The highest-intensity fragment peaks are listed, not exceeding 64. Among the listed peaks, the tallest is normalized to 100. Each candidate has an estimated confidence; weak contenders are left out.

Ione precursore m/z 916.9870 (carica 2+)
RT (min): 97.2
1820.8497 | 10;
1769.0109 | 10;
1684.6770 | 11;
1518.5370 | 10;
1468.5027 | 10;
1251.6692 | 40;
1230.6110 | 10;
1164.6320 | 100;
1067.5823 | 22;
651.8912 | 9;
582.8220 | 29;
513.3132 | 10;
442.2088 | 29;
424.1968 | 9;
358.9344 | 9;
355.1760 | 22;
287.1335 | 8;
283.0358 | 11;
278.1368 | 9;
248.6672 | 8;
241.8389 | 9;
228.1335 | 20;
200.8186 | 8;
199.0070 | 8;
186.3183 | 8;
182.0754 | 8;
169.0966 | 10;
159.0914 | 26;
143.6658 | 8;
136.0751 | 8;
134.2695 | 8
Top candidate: VQPAWSPPAGTEVPQLR
Estimated probability: 90%
Molecular formula: C83H129N23O24 | Calculated mass: 1831.9581 Da | Precursor error: +0.7 ppm | From protein: Cysteine--tRNA ligase, cytoplasmic (CARS1, A0A671X7Q2) | Protein's organism: Sparus aurata | Residues whose order the peaks leave open: V1-Q2, P3-W5, P8-V13, P14-R17
Fragment matches:
mz,ion
513.3132,y4
1067.5823,y10
1164.6320,y11
582.8220,y11^2
1251.6692,y12
228.1335,b2
169.0966,int. PA
355.1760,int. PAW
442.2088,int. PAWS
159.0914,immonium W

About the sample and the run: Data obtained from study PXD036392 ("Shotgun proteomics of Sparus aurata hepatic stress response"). The sample analysed here came from Sparus aurata. For digestion, trypsin was used. Instrument | Q Exactive.